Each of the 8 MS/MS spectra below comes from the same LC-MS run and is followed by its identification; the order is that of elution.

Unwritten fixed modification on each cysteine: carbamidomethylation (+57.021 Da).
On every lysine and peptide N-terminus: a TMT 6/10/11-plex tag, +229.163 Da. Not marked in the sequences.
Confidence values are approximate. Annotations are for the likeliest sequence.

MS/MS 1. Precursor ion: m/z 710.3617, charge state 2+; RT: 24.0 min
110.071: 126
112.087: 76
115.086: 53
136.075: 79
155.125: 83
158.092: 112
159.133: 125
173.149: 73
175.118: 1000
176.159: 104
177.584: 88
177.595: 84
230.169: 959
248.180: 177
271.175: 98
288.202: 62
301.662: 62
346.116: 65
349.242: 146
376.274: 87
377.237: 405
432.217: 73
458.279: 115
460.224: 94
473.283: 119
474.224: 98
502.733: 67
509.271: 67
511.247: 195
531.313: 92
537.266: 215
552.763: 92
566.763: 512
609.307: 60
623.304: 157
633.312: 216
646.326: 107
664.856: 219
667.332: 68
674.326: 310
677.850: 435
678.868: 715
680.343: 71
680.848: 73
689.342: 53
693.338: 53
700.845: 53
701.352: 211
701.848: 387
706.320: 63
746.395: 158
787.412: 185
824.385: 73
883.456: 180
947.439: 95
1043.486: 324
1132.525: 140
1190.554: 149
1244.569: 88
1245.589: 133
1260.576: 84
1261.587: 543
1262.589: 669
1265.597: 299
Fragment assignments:
175.118	y1 +R
288.202	y2 +L
473.283	y4 +GQ
633.312	y5 +C
746.395	y6 +L
883.456	y7 +H
1043.486	y8 +C
377.237	b1 +F
537.266	b2 +C
674.326	b3 +H
787.412	b4 +L
947.439	b5 +C
474.224	b5++
502.733	b6++ +G
1132.525	b7 +Q
566.763	b7++
623.304	b8++ +L
158.092	y1-NH3
271.175	y2-NH3
349.242	a1
509.271	a2
646.326	a3
701.352	precursor-H2O++
701.848	precursor-NH3++
346.116	internal CGQ
110.071	immonium H
112.087	immonium R-NH3
230.169	intact tag
Top candidate: FCHLCGQLR (very high)

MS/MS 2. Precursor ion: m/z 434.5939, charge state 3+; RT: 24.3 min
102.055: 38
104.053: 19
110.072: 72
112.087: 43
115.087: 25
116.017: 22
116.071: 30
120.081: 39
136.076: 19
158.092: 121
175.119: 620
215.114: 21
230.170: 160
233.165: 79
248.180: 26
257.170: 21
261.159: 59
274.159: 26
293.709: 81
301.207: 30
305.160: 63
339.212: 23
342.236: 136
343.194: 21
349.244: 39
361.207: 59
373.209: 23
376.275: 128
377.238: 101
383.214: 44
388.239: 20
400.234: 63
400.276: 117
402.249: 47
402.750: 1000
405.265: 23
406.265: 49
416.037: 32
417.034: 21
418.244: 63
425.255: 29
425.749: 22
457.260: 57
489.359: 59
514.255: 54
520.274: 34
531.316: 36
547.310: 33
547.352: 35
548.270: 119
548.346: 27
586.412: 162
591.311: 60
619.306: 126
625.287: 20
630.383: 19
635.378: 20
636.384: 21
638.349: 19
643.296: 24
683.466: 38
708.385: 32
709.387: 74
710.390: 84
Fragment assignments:
376.275	y1 +K
489.359	y2 +L
586.412	y3 +P
293.709	y3++
683.466	y4 +P
342.236	y4++
301.207	b1 +A
388.239	b2 +S
548.270	b3 +C
619.306	b4 +A
520.274	a3
591.311	a4
230.170	intact tag
Top candidate: ASCAPPLK (very high)
Probable co-eluting peptide: AVM[Oxidation]LEMAHR/3 at m/z 434.90, with y1 175.119, y3 383.214, b2 400.276, y4 514.255, b3 547.310, y5 643.296

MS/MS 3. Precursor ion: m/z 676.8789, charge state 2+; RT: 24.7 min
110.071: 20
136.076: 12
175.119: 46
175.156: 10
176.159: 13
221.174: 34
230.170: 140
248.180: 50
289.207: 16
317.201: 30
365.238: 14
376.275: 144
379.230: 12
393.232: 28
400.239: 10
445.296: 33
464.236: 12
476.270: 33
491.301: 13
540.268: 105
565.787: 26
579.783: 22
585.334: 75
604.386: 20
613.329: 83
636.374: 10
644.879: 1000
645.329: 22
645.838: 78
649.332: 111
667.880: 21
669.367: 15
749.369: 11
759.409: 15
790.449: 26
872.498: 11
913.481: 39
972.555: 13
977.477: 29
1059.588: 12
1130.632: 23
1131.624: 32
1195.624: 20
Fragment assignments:
376.275	y1 +K
491.301	y2 +D
604.386	y3 +L
790.449	y5 +GE
317.201	b1 +S
464.236	b2 +M[Oxidation]
749.369	b5 +VGE
977.477	b7 +LD
872.498	y6-NH3
972.555	y7-CH4SO
400.239	b2-CH4SO
913.481	b7-CH4SO
289.207	a1
644.879	precursor-CH4SO++
230.170	intact tag
Top candidate: SM[Oxidation]VGELDK (high)

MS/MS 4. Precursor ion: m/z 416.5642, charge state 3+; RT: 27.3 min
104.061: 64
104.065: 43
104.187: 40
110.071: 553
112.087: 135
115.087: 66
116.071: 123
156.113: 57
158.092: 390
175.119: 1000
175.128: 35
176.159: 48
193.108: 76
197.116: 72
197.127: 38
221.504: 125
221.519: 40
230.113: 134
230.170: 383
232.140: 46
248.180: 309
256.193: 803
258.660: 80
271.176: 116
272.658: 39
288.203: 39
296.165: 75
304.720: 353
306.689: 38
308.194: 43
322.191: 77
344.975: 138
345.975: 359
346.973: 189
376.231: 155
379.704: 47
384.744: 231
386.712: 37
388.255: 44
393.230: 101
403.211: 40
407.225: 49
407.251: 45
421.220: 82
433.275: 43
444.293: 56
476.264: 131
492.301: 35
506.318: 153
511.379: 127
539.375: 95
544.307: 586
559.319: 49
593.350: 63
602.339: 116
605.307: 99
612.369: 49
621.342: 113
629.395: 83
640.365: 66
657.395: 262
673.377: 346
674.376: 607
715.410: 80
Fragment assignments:
175.119	y1 +R
232.140	y2 +G
476.264	y4 +ML
605.307	y5 +E
393.230	b1 +Y
506.318	b2 +L
322.191	b3++ +H
386.712	b4++ +E
158.092	y1-NH3
110.071	immonium H
112.087	immonium R-NH3
230.170	intact tag
Top candidate: YLHEMLGR (very high)

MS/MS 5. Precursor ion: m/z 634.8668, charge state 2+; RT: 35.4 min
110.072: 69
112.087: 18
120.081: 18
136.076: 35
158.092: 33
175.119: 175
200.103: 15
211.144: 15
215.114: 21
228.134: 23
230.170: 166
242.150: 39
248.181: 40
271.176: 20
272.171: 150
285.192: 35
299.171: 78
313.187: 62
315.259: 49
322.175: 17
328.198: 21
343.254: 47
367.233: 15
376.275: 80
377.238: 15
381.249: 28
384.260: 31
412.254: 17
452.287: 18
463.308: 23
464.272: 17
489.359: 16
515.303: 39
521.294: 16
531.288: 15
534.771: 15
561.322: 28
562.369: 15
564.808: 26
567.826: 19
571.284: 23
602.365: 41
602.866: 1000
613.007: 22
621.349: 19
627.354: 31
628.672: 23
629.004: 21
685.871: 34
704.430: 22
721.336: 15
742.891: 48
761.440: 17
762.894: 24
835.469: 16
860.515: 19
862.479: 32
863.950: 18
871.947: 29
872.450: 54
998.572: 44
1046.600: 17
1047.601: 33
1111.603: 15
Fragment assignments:
175.119	y1 +R
343.254	b1 +L
561.322	b3 +M[Oxidation]A
158.092	y1-NH3
215.114	y2-NH3
328.198	y3-NH3
761.440	y7-H2O
862.479	y8-CH4SO
315.259	a1
602.866	precursor-CH4SO++
112.087	immonium R-NH3
136.076	immonium Y
230.170	intact tag
Top candidate: LM[Oxidation]ATYVLGR (high)

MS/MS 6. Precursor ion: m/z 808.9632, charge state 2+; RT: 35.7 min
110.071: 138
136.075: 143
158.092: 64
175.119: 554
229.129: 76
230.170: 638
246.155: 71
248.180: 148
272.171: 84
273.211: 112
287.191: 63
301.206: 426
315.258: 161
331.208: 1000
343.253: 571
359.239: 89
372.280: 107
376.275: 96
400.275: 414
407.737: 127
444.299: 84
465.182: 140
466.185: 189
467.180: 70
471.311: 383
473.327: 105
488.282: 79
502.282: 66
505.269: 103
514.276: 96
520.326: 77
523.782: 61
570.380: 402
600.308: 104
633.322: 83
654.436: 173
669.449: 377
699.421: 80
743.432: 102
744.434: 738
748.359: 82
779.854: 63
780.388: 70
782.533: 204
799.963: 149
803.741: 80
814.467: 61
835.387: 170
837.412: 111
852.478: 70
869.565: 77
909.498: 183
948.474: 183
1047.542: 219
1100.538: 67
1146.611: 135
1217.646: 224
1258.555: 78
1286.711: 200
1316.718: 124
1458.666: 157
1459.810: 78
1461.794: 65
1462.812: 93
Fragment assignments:
175.119	y1 +R
331.208	y3 +GV
748.359	y8
835.387	y9 +S
948.474	y10 +L
1047.542	y11 +V
1146.611	y12 +V
1217.646	y13 +A
1316.718	y14 +V
301.206	b1 +A
400.275	b2 +V
471.311	b3 +A
570.380	b4 +V
669.449	b5 +V
782.533	b6 +L
869.565	b7 +S
1286.711	b12
158.092	y1-NH3
273.211	a1
372.280	a2
230.170	intact tag
Top candidate: AVAVVLSGTGSDGVR (very high)
Probable co-eluting peptide: GSGAMFGYEEIAR/2 at m/z 808.90, with y2 246.155, y3 359.239, y4 488.282, b4 502.282, b5 633.322, b6 780.388, b7 837.412, b10 1258.555

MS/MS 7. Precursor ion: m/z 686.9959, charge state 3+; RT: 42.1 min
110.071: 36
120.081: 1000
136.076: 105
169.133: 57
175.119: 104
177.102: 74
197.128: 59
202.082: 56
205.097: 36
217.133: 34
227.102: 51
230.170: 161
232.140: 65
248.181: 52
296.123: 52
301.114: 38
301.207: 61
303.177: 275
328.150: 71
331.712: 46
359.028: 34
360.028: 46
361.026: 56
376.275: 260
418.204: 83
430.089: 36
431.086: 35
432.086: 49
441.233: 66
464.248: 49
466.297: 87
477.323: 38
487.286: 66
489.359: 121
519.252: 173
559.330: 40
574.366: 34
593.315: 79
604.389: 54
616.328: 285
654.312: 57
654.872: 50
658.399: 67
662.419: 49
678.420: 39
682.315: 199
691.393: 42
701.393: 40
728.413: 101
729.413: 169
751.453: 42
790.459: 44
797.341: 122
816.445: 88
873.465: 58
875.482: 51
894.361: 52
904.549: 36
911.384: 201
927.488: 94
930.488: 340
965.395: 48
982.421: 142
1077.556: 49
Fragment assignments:
175.119	y1 +R
232.140	y2 +G
303.177	y3 +A
418.204	y4 +D
519.252	y5 +T
682.315	y6 +Y
797.341	y7 +D
911.384	y8 +N
982.421	y9 +A
301.207	b1 +A
487.286	b2 +W
616.328	b3 +E
729.413	b4 +L
816.445	b5 +S
873.465	b6 +G
930.488	b7 +G
1077.556	b8 +F
894.361	y8-NH3
965.395	y9-NH3
177.102	internal GF-CO
202.082	internal SGG
205.097	internal GF
301.114	internal AND
120.081	immonium F
136.076	immonium Y
230.170	intact tag
Top candidate: AWELSGGFANDYTDAGR (very high)

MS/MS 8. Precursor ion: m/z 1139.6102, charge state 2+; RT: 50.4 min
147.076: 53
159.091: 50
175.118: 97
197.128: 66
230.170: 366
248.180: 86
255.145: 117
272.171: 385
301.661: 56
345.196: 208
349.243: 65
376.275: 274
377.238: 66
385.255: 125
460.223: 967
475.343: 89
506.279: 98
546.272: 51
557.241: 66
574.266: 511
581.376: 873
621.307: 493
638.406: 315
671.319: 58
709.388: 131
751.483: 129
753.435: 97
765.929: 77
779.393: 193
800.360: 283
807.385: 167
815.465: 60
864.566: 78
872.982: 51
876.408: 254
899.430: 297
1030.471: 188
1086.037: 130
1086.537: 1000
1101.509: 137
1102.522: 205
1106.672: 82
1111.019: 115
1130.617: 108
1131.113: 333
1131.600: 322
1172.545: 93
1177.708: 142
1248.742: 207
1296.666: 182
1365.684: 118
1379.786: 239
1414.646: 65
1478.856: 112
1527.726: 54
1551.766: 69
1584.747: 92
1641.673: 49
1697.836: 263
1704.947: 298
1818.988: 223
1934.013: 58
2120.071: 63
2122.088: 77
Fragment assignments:
175.118	y1 +R
272.171	y2 +P
385.255	y3 +I
581.376	y5 +PV
751.483	y7 +GI
864.566	y8 +L
1106.672	y10 +NQ
1177.708	y11 +A
1248.742	y12 +A
1379.786	y13 +M
1478.856	y14 +V
1704.947	y16 +PE
1818.988	y17 +N
1934.013	y18 +D
345.196	b1 +D
460.223	b2 +D
574.266	b3 +N
671.319	b4 +P
800.360	b5 +E
899.430	b6 +V
1030.471	b7 +M
1101.509	b8 +A
1172.545	b9 +A
1414.646	b11 +NQ
1527.726	b12 +L
1584.747	b13 +G
1697.836	b14 +I
255.145	y2-NH3
557.241	b3-NH3
546.272	a3
197.128	internal PV
230.170	intact tag
Top candidate: DDNPEVMAANQLGIPVIPR (very high)

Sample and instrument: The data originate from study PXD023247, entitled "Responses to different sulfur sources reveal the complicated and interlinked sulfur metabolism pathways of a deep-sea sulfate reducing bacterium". Species of origin: Oceanidesulfovibrio marinus. Experimental condition: run type: fraction series; strain: CS1; material: cells. The protein sample was treated with trypsin for digestion. These are HCD spectra acquired on Q Exactive Plus.